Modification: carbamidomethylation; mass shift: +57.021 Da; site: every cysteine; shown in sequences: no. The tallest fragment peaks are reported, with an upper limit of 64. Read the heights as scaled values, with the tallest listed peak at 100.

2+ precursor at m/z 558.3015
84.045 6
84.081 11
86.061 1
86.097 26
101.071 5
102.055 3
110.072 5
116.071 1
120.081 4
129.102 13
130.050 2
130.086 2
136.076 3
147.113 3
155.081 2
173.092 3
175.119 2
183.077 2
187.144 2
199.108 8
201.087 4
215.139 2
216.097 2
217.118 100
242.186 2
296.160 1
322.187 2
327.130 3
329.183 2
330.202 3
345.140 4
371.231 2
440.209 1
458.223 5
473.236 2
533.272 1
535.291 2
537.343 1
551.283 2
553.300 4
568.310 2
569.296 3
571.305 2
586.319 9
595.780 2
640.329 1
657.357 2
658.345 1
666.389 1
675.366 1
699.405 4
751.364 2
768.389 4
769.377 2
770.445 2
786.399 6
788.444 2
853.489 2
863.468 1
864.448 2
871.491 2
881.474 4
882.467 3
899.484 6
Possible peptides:
1. EALKESQLPT	confident
Mods: none
Precursor mass error: +1.3 ppm
Explained intensity: 72%
Bonds covered: 5 of 9
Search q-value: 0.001
Species: Homo sapiens
Measured neutral mass: 1114.588 Da
Termini: one end was not made by the enzyme
Annotation:
84.045 6 imm(E-H2O)
84.081 11 imm(K-NH3)
86.061 1 ?
86.097 26 imm(L/I)
101.071 5 imm(Q)
102.055 3 a1
110.072 5 ?
116.071 1 ?
120.081 4 ?
129.102 13 ?
130.050 2 ?
130.086 2 ?
136.076 3 ?
147.113 3 ?
155.081 2 ?
173.092 3 a2
175.119 2 ?
183.077 2 b2-H2O
187.144 2 ?
199.108 8 y2-H2O
201.087 4 b2
215.139 2 ?
216.097 2 internal SQ
217.118 100 y2
242.186 2 internal LK
296.160 1 b3-H2O
322.187 2 ?
327.130 3 internal ESQ-H2O
329.183 2 internal SQL
330.202 3 y3
345.140 4 internal ESQ
371.231 2 internal LKE
440.209 1 ?
458.223 5 internal ESQL
473.236 2 internal KESQ
533.272 1 ?
535.291 2 ?
537.343 1 ?
551.283 2 ?
553.300 4 b5-H2O
568.310 2 ?
569.296 3 ?
571.305 2 b5
586.319 9 ?
595.780 2 ?
640.329 1 b6-H2O
657.357 2 ?
658.345 1 b6
666.389 1 ?
675.366 1 ?
699.405 4 ?
751.364 2 ?
768.389 4 b7-H2O
769.377 2 b7-NH3
770.445 2 ?
786.399 6 b7
788.444 2 ?
853.489 2 ?
863.468 1 ?
864.448 2 ?
871.491 2 a8
881.474 4 b8-H2O
882.467 3 ?
899.484 6 b8

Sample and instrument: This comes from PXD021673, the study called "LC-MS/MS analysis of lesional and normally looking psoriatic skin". The material is from Homo sapiens. Label-free proteomics of skin biopsies comparing lesional and normally looking (uninvolved) skin of plaque psoriasis patients with skin of healthy volunteers. Each patient gave a paired lesional and uninvolved biopsy; volunteers gave one biopsy each (5 per group). Differentially expressed proteins were examined for metabolic changes and estrogen-responsive proteins. Punch biopsies homogenised in liquid nitrogen, SDC lysis with TCEP/chloroacetamide, trypsin digestion, SDB-RPS StageTip cleanup; nano-LC on C18 column (55 min gradient), Q Exactive Plus DDA with HCD, label-free MaxQuant quantification. The sample: material: healthy skin; clinical group: healthy volunteer. Digestion of the proteins employed trypsin. These are HCD spectra.